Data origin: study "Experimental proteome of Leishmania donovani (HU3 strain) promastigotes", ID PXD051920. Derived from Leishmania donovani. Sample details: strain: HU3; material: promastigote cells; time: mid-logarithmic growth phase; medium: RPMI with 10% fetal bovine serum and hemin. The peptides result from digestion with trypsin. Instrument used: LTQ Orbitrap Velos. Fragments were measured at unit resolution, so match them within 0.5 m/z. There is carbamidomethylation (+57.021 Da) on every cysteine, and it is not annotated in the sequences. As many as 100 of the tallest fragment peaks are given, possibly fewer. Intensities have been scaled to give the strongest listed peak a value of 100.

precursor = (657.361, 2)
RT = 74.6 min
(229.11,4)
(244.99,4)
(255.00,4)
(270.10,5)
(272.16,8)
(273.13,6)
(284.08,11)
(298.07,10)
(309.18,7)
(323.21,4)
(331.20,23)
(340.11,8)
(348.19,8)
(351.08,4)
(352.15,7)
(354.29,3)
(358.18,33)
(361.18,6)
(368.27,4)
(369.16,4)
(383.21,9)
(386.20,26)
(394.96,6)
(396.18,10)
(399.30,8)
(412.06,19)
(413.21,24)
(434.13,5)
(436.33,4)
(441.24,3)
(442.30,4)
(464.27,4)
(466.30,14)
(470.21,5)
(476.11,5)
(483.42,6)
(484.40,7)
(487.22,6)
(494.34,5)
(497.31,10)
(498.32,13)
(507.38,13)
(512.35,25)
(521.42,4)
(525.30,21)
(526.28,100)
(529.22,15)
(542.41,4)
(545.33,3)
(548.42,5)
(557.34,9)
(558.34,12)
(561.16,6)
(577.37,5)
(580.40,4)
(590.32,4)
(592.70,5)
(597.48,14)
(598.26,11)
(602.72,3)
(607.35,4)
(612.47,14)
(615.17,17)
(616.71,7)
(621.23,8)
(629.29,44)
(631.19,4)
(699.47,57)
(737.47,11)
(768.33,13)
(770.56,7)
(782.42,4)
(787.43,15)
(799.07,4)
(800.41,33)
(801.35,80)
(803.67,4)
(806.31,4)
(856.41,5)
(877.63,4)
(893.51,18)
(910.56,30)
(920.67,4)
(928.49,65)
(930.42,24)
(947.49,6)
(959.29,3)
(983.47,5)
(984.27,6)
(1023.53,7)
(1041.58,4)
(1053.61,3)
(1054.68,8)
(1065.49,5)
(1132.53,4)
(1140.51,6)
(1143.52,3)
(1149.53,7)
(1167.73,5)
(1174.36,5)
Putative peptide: GTNIQTGDPVAIK - 99%
Molecular formula: C56H96N16O20
Explained intensity: 38%
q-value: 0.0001
Residues the ladder does not order: T2-N3, G7-D8, P9-V10, A11-I12
Annotation: 928.49 [y9+] | 699.47 [y7+] | 629.29 [y12++] | 358.18 [a4+] | 800.41 [y8+] | 910.56 [y9-H2O+] | 386.20 [b4+] | 512.35 [y10-H2O++] | 413.21 [y4-NH3+] | 331.20 [y3+] | 615.17 [b6+] | 787.43 [b8+] | 497.31 [b5-NH3+] | 1149.53 [b12-H2O+] | 1023.53 [y10-H2O+] | 273.13 [b3+] | 1167.73 [b12+] | 983.47 [b10+] | 856.41 [a9+] | 255.00 [b3-H2O+] | 1041.58 [y10+] | 782.42 [y8-H2O+]